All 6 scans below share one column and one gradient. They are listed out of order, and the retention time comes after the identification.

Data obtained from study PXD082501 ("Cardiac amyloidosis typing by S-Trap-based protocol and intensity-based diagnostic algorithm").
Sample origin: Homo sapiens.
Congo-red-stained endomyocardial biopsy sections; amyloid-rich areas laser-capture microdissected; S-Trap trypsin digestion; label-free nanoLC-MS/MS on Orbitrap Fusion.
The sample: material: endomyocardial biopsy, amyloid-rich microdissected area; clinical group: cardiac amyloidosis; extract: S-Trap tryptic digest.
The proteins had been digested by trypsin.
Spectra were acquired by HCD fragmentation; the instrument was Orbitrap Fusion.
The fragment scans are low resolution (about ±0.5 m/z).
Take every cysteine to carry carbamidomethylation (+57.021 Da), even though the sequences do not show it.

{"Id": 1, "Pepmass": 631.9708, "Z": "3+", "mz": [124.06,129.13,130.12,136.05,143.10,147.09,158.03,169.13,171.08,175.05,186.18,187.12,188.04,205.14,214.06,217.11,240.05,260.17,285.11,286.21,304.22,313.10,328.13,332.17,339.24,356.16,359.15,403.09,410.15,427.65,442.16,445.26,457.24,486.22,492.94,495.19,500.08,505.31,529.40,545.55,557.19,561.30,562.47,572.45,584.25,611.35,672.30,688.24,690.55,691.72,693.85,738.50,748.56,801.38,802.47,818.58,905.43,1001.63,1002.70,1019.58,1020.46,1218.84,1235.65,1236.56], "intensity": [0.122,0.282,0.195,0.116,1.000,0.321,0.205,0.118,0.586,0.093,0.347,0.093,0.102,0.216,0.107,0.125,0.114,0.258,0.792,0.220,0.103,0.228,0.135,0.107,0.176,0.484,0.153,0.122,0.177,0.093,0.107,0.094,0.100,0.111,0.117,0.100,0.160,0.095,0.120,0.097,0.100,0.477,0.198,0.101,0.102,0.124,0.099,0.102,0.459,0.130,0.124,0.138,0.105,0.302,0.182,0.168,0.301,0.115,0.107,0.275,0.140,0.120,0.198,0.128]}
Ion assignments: 147.09 y1 +K; 260.17 y2 +I; 359.15 y3 +V; 561.30 y5 +SD; 905.43 y8 +SQE; 1019.58 y9 +N; 1235.65 y11 +SE; 171.08 b2 +AV; 285.11 b3 +N; 356.16 b4 +A; 457.24 y4-NH3; 672.30 y6-H2O; 801.38 y7-NH3; 486.22 b10-H2O^2+; 143.10 a2; 328.13 a4; 495.19 b10^2+ or b6-NH3; 562.47 y5 iso1; 802.47 y7-NH3 iso1; 1020.46 y9 iso1; 1236.56 y11 iso1
Proposed peptides:
* AVNAVGM[Oxidation]SENSQESDVIK | 0.99
Elution time: 37.1 minutes

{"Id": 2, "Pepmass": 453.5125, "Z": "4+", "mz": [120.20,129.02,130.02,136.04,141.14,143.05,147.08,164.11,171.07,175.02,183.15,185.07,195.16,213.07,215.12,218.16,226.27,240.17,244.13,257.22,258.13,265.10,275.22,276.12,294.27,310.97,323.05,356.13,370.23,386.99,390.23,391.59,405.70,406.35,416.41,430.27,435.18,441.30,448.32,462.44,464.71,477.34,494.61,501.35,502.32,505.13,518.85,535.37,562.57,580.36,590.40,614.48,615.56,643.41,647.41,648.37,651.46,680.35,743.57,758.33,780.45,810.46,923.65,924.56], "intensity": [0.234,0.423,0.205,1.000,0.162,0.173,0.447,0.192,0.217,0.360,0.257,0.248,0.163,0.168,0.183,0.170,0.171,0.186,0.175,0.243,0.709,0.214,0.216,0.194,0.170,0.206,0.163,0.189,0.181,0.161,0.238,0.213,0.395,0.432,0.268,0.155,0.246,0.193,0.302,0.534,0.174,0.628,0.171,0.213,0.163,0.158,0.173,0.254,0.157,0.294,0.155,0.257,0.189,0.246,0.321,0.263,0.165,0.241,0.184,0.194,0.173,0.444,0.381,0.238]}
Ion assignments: 147.08 y1 +K; 275.22 y2 +Q; 390.23 y3 +D; 477.34 y4 +S; 590.40 y5 +L; 647.41 y6 +G; 370.23 b6^2+; 810.46 b7 +A; 405.70 b7^2+; 923.65 b8 +I; 462.44 b8^2+; 518.85 b9^2+ +L; 129.02 y1-H2O; 257.22 y2-H2O; 258.13 b2-H2O or y2-NH3; 501.35 y9^2+ or a4; 924.56 b8 iso1
Proposed peptides:
* M[Oxidation]KPRPIAILQGLSDQK | 0.98
Elution time: 48.9 minutes

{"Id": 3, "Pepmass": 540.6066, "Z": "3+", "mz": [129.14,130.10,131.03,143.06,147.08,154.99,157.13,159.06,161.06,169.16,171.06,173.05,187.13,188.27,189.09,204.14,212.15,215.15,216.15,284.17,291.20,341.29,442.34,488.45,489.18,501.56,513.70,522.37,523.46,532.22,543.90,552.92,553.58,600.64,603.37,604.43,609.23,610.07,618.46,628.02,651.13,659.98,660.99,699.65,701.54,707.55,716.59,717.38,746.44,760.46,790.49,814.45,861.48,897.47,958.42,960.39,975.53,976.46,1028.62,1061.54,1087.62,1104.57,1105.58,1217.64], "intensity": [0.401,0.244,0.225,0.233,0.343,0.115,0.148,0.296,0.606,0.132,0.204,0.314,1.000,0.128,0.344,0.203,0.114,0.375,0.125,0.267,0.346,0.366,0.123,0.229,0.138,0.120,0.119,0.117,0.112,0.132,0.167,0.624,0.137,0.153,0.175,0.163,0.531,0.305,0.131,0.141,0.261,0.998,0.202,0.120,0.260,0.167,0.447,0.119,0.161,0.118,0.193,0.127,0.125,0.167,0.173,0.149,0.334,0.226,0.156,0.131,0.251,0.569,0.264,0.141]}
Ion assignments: 147.08 y1 +K; 204.14 y2 +G; 291.20 y3 +S; 790.49 y7; 861.48 y8 +A; 975.53 y9 +N; 488.45 y9^2+; 1104.57 y10 +E; 552.92 y10^2+; 1217.64 y11 +I; 609.23 y11^2+; 659.98 y12^2+ +T; 716.59 y13^2+ +L; 189.09 b2 +TS; 129.14 y1-H2O; 187.13 y2-NH3; 958.42 y9-NH3; 543.90 y10-H2O^2+; 707.55 y13-H2O^2+; 171.06 b2-H2O; 284.17 b3-H2O; 161.06 a2; 976.46 y9 iso1; 1105.58 y10 iso1
Proposed peptides:
* TSLTIENANRNDSGK | 0.99
Elution time: 26.5 minutes

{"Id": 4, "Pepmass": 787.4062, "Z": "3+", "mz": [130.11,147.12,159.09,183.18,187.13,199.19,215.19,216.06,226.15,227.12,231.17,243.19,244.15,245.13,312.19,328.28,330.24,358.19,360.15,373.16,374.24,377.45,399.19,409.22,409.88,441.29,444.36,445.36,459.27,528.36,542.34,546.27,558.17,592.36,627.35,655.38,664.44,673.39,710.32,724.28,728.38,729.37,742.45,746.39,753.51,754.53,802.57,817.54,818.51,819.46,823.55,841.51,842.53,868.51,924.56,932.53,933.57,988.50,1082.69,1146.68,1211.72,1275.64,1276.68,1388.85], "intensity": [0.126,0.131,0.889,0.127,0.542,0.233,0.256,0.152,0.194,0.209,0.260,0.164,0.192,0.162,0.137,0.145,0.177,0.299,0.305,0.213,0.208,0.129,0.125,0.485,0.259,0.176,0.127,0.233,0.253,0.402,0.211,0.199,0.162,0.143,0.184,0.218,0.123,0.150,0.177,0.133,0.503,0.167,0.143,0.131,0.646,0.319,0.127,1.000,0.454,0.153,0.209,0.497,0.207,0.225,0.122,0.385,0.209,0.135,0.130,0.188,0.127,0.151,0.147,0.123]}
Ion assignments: 147.12 y1 +K; 445.36 y4 +ANL; 592.36 y5 +M[Oxidation]; 817.54 y7 +PQ; 409.22 y7^2+; 932.53 y8 +D; 1146.68 y10 +DV; 1275.64 y11 +E; 1388.85 y12 +I; 187.13 b2 +SV; 546.27 b5 +TEE; 746.39 b7 +VT; 130.11 y1-NH3; 243.19 y2-NH3; 399.19 b4-H2O; 528.36 b5-H2O; 627.35 b6-H2O; 728.38 b7-H2O; 841.51 b8-H2O; 159.09 a2; 729.37 b7-H2O iso1; 818.51 y7 iso1; 842.53 b8-H2O iso1; 933.57 y8 iso1; 1276.68 y11 iso1
Proposed peptides:
* SVTEEVTIIIEDVDPQM[Oxidation]ANLK | 0.99
Elution time: 69.8 minutes

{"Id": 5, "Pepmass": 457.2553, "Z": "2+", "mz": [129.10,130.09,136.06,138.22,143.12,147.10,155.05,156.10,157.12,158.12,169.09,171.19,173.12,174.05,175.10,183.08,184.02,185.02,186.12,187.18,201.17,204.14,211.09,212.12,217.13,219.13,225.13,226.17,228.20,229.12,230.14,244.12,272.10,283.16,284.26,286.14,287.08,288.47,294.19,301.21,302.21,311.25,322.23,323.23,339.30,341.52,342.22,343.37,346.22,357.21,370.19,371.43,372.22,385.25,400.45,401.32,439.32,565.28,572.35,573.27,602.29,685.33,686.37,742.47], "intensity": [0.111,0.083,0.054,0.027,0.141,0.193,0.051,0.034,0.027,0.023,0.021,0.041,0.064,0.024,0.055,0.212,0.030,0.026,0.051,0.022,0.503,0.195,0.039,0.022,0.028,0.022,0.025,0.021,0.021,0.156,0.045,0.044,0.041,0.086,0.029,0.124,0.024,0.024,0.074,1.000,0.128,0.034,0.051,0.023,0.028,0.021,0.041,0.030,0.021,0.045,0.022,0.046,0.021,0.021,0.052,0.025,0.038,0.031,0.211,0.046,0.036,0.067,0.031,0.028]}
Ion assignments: 147.10 y1 +K; 204.14 y2 +G; 301.21 y3 +P; 572.35 y6 +DGV; 685.33 y7 +I; 229.12 b2 +EV; 342.22 b3 +I; 129.10 y1-H2O; 186.12 y2-H2O; 283.16 y3-H2O; 211.09 b2-H2O; 201.17 a2; 573.27 y6 iso1; 686.37 y7 iso1
Proposed peptides:
* EVIDGVPGK | 0.99
Elution time: 34.5 minutes

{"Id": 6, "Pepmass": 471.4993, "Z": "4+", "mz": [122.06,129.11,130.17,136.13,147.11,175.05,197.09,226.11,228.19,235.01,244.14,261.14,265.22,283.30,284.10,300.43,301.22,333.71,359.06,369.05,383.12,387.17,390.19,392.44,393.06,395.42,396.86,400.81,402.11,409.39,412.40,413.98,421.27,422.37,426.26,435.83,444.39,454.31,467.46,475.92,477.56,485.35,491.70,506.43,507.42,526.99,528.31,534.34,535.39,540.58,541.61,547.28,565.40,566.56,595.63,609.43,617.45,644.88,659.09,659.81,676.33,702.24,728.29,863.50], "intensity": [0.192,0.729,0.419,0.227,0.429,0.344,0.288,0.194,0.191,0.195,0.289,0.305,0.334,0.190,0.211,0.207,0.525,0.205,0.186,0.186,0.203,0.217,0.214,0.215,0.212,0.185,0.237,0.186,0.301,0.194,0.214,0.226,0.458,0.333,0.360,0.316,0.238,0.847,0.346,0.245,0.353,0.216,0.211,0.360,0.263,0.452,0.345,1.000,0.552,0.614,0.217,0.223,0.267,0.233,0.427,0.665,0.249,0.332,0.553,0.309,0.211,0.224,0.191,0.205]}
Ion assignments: 147.11 y1 +K; 301.22 y3 +PG; 333.71 y6^2+ +VHE; 475.92 y8^2+ +FH; 540.58 y9^2+ +E; 477.56 y12^3+ +PRP; 228.19 b2 +RA; 454.31 b4 +PE; 609.43 b10^2+; 659.09 b11^2+ +V; 283.30 y3-H2O; 129.11 a1 or y1-H2O; 284.10 y3-NH3 or y5^2+
Proposed peptides:
* RAPEPRPEFHVHEPGK | 0.99
Elution time: 27.9 minutes